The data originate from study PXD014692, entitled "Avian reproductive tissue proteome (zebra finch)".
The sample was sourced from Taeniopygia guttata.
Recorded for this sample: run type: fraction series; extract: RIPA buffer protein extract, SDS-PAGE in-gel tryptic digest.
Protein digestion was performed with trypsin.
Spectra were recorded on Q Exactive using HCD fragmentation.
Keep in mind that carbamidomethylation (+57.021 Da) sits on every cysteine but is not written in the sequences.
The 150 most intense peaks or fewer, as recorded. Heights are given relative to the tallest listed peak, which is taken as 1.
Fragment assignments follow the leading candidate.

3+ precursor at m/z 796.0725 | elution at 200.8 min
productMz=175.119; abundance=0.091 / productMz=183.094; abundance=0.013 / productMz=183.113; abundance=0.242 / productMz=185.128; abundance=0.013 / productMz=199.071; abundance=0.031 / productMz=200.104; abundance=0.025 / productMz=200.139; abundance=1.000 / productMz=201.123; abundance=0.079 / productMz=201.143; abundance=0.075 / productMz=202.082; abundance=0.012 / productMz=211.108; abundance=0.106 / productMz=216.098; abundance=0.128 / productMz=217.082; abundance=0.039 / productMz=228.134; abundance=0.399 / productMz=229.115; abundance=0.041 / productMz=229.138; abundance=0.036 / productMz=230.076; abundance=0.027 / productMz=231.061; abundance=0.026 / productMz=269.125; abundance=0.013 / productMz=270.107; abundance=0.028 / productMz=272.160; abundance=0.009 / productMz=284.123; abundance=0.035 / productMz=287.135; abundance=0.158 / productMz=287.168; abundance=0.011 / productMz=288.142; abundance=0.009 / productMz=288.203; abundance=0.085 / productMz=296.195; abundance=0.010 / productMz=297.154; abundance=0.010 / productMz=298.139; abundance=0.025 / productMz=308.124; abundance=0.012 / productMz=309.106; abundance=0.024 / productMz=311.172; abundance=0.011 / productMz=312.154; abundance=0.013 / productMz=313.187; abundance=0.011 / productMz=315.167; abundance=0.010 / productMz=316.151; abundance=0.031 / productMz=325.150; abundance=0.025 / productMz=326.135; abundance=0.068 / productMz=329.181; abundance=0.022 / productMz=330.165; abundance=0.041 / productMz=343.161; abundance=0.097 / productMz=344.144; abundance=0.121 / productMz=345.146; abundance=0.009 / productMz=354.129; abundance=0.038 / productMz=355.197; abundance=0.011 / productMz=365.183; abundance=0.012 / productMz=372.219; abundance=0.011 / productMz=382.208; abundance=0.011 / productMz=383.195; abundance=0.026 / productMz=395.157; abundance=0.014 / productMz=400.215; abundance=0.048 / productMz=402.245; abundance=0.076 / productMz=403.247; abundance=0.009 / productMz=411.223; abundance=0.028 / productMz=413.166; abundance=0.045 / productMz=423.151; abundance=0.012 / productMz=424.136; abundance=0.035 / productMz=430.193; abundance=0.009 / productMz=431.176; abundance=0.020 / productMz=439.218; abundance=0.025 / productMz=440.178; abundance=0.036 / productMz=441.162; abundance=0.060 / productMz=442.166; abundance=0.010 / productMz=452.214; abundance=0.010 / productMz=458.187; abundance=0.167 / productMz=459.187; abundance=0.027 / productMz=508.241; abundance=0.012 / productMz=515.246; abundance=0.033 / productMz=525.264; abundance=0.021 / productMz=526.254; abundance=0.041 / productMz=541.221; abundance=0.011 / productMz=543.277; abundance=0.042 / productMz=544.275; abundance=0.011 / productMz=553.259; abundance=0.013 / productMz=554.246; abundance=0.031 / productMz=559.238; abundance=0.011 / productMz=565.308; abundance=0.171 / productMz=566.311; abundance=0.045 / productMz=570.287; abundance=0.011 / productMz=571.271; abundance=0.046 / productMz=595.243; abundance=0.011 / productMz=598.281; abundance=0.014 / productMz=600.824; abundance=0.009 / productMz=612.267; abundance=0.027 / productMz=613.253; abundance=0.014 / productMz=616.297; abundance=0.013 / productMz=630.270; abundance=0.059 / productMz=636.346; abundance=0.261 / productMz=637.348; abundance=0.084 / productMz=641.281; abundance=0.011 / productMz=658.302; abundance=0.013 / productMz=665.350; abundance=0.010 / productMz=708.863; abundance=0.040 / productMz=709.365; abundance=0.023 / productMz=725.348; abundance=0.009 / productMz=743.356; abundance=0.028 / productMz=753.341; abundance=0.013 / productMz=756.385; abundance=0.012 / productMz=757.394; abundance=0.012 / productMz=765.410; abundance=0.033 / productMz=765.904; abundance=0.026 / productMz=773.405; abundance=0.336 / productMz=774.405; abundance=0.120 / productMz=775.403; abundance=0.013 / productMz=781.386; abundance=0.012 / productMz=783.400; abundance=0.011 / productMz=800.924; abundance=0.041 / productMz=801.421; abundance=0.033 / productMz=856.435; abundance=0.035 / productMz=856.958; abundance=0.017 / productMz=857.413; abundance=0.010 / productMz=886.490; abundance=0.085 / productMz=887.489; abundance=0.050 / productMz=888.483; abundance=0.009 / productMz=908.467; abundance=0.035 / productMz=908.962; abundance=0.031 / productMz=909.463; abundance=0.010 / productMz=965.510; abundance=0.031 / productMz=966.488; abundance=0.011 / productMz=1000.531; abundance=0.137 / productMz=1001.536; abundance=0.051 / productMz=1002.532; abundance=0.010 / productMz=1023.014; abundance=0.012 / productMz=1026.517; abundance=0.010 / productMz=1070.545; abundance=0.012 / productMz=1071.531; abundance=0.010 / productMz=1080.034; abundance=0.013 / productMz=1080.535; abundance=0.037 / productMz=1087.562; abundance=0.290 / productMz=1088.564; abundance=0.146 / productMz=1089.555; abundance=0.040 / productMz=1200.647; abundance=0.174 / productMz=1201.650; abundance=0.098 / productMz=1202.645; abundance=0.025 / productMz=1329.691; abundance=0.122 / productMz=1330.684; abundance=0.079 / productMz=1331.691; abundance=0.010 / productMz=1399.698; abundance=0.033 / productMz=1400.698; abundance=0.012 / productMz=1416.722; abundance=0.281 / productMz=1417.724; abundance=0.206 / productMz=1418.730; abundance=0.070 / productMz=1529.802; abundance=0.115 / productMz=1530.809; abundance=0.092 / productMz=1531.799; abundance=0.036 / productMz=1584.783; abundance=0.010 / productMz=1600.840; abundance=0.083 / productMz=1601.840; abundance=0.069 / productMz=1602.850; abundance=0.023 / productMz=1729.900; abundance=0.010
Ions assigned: 175.119 -> y1; 288.203 -> y2; 402.245 -> y3; 565.308 -> y4; 636.346 -> y5; 773.405 -> y6; 886.490 -> y7; 1000.531 -> y8; 1087.562 -> y9; 1200.647 -> y10; 600.824 -> y10(2+); 1329.691 -> y11; 665.350 -> y11(2+); 1416.722 -> y12; 708.863 -> y12(2+); 1529.802 -> y13; 765.410 -> y13(2+); 1600.840 -> y14; 800.924 -> y14(2+); 908.467 -> y16(2+); 1080.034 -> y19(2+); 228.134 -> b2; 343.161 -> b3; 458.187 -> b4; 571.271 -> b5; 658.302 -> b6; 756.385 -> y6-NH3; 1070.545 -> y9-NH3; 1399.698 -> y12-NH3; 856.435 -> y15-NH3(2+); 1071.531 -> y19-NH3(2+); 211.108 -> b2-NH3; 325.150 -> b3-H2O; 326.135 -> b3-NH3; 440.178 -> b4-H2O; 441.162 -> b4-NH3; 553.259 -> b5-H2O; 554.246 -> b5-NH3; 641.281 -> b6-NH3; 200.139 -> a2; 315.167 -> a3; 430.193 -> a4; 543.277 -> a5; 183.113 -> internal LS-H2O; 185.128 -> internal AL; 199.071 -> internal SE-H2O; 200.104 -> internal QA; 201.123 -> internal LS; 202.082 -> internal SN; 216.098 -> internal SQ; 217.082 -> internal SE; 231.061 -> internal DN(+0.98); 269.125 -> internal SQA-H2O; 272.160 -> internal ALS; 287.135 -> internal SQA; 298.139 -> internal N(+0.98)LS-H2O; 311.172 -> internal LSQ-H2O; 312.154 -> internal LSE-H2O; 313.187 -> internal QAL; 316.151 -> internal N(+0.98)LS; 329.181 -> internal LSQ; 330.165 -> internal LSE; 344.144 -> internal LDN(+0.98); 400.215 -> internal LSQA; 431.176 -> internal DN(+0.98)LS; 201.143 -> a2 M+1; 229.138 -> b2 M+1; 345.146 -> internal LDN(+0.98) M+1; 403.247 -> y3 M+1; 442.166 -> b4-NH3 M+1; 459.187 -> b4 M+1; 566.311 -> y4 M+1; 637.348 -> y5 M+1; 709.365 -> y12(2+) M+1; 774.405 -> y6 M+1; 775.403 -> y6 M+2; 801.421 -> y14(2+) M+1; 887.489 -> y7 M+1; 908.962 -> y16(2+) M+1; 909.463 -> y16(2+) M+2; 1001.536 -> y8 M+1; 1002.532 -> y8 M+2; 1088.564 -> y9 M+1; 1201.650 -> y10 M+1; 1202.645 -> y10 M+2; 1330.684 -> y11 M+1; 1331.691 -> y11 M+2; 1400.698 -> y12-NH3 M+1; 1417.724 -> y12 M+1; 1418.730 -> y12 M+2; 1530.809 -> y13 M+1; 1531.799 -> y13 M+2; 1601.840 -> y14 M+1; 1602.850 -> y14 M+2
Suggested sequence: NLDN(+0.98)LSQALSELSNLHAYNLR 0.99
Precursor mass error: +1.3 ppm
Share of listed intensity explained: 87%
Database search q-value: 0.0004
Observed mass: 2385.196 Da
Order not shown by the fragments: N1-L2